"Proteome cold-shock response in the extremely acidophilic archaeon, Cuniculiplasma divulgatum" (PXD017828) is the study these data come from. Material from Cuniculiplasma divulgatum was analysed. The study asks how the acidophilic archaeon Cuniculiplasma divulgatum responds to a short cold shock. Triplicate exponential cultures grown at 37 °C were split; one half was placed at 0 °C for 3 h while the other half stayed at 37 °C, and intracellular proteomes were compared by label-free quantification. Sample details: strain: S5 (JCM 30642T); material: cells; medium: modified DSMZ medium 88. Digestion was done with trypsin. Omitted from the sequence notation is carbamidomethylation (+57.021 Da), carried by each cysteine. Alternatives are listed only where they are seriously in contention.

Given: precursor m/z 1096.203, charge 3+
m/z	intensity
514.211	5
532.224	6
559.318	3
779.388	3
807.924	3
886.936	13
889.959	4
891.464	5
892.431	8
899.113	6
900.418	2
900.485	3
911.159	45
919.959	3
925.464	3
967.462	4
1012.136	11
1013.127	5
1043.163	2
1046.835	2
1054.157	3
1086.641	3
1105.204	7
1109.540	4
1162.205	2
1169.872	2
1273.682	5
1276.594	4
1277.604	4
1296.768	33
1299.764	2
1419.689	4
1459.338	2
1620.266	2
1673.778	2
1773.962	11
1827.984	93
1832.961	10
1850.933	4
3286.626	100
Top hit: TQQILAEETGITDTIDPLAGSYYMEALTNK - 0.60
Matched peaks: 1276.59 [y11] | 779.39 [y14²⁺ +PLA] | 1277.60 [y11 isotope]